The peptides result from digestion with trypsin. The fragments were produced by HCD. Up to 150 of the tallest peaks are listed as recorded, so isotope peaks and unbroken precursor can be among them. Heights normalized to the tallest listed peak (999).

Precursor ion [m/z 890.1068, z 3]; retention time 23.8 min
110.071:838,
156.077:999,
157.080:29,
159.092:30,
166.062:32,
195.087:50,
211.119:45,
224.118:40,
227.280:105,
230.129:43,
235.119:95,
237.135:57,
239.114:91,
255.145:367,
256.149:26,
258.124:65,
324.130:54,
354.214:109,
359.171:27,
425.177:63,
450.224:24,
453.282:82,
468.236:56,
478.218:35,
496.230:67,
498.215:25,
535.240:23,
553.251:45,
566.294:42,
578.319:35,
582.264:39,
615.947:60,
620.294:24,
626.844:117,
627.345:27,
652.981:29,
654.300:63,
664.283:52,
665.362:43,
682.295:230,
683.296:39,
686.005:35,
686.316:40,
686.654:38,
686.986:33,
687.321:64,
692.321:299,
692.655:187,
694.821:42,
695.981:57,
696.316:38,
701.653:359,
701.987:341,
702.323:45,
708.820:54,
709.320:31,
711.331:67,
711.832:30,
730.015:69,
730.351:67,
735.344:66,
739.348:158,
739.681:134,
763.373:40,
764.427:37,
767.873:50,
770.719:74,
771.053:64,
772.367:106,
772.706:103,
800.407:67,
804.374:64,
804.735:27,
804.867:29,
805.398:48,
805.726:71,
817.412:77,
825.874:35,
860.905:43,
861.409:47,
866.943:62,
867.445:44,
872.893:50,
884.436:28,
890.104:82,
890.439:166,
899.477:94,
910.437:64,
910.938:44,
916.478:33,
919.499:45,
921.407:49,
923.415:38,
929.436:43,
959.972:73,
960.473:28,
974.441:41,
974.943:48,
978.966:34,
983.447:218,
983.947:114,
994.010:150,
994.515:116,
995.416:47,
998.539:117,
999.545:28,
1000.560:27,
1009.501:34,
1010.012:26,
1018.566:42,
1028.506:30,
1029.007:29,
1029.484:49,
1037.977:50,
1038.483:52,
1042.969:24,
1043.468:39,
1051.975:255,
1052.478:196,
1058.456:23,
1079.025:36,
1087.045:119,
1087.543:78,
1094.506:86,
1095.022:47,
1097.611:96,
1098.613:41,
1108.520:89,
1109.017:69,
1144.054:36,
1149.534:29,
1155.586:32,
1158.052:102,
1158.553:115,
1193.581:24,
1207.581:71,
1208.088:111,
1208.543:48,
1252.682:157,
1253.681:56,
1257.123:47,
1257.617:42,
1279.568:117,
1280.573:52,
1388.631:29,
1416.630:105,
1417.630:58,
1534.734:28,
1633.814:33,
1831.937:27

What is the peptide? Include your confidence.
WATHGEPSEVNAHPHVSEHIVVVH
How sure: high

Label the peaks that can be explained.
110.071 [immonium H] | 156.077 [y1] | 157.080 [y1 13C] | 159.092 [immonium W] | 195.087 [internal HG] | 211.119 [internal TH-28] | 230.129 [a2] | 235.119 [internal HP] | 237.135 [y2-18] | 239.114 [internal TH] | 255.145 [y2] | 256.149 [y2 13C] | 258.124 [b2] | 324.130 [internal HGE] | 354.214 [y3] | 359.171 [b3] | 425.177 [internal THGE] | 453.282 [y4] | 468.236 [a4] | 478.218 [b4-18] | 496.230 [b4] | 498.215 [b9^2+] | 535.240 [b5-18] | 553.251 [b5] | 578.319 [y10^2+] | 626.844 [y11^2+] | 627.345 [y11^2+ 13C] | 654.300 [a6] | 664.283 [b6-18] | 682.295 [b6] | 683.296 [b6 13C] | 687.321 [internal PHVSEH] | 708.820 [b13^2+] | 709.320 [b13^2+ 13C] | 770.719 [y21^3+] | 771.053 [y21^3+ 13C] | 825.874 [b15^2+] | 884.436 [p-17^3+] | 890.104 [p^3+] | 890.439 [p^3+ 13C] | 919.499 [y8] | 974.441 [b18-18^2+] | 974.943 [b18-18^2+ 13C] | 983.447 [b18^2+] | 983.947 [b18^2+ 13C] | 994.010 [y18^2+] | 994.515 [y18^2+ 13C] | 995.416 [b9] | 1000.560 [y9-18] | 1018.566 [y9] | 1042.969 [b19-18^2+] | 1043.468 [b19-17^2+] | 1051.975 [b19^2+] | 1052.478 [b19^2+ 13C] | 1087.045 [y20^2+] | 1087.543 [y20^2+ 13C] | 1108.520 [b20^2+] | 1109.017 [b20^2+ 13C] | 1149.534 [b21-17^2+] | 1158.052 [b21^2+] | 1158.553 [b21^2+ 13C] | 1207.581 [b22^2+] | 1208.088 [b22^2+ 13C] | 1208.543 [b11] | 1252.682 [y11] | 1253.681 [y11 13C] | 1257.123 [b23^2+] | 1257.617 [b23^2+ 13C] | 1279.568 [b12] | 1280.573 [b12 13C] | 1388.631 [a13] | 1416.630 [b13] | 1417.630 [b13 13C]